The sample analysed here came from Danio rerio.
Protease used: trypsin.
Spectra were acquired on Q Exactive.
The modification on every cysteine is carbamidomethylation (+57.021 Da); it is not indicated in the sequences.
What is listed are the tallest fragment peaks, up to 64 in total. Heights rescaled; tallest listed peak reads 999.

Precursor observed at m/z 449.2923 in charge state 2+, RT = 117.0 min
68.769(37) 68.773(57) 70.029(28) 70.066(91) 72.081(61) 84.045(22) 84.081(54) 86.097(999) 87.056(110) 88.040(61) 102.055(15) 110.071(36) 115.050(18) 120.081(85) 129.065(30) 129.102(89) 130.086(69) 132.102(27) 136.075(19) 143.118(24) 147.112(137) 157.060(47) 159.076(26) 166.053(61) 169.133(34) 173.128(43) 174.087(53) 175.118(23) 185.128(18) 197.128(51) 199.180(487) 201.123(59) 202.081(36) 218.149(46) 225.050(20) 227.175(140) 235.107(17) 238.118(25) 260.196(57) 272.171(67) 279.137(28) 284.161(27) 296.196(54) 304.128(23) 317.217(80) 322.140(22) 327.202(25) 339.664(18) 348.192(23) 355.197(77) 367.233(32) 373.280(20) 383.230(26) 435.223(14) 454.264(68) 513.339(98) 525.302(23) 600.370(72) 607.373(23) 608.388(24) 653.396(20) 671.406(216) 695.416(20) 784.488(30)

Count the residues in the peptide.
It has 9 residues.

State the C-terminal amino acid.
Lysine, i.e. K.

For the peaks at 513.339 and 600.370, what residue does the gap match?
Observed 87.031, residue mass 87.032, matched to serine (S).

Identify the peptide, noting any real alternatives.
#1 LLASPVVAK, 0.99

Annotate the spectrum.
imm P at 70.066; imm V at 72.081; imm K-NH3 at 84.081; imm L/I at 86.097; y1-H2O at 129.102; y1-NH3 at 130.086; y1 at 147.112; internal-AS at 159.076; internal-PV-CO at 169.133; internal-LA at 185.128; internal-PV at 197.128; a2 at 199.180; y2-NH3 at 201.123; y2 at 218.149; b2 at 227.175; internal-SPV at 284.161; internal-PVV at 296.196; y3 at 317.217; y7-H2O++ at 327.202; internal-ASPV at 355.197; b4-H2O at 367.233; internal-SPVV at 383.230; y5 at 513.339; y6 at 600.370; y7-H2O at 653.396; y7 at 671.406; y8 at 784.488

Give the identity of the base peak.
The ion at m/z 86.097 is imm L/I, corresponding to the immonium ion of leucine or isoleucine.

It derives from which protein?
Titin isoform X1 (ttn.2, A0AC58GHF7), residues 21914 to 21922.

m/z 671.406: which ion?
The annotation at m/z 671.406 is y7, which stands for the last 7 residues (ASPVVAK), charge 1+.

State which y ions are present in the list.
y1, y2, y3, y5, y6, y7 and y8.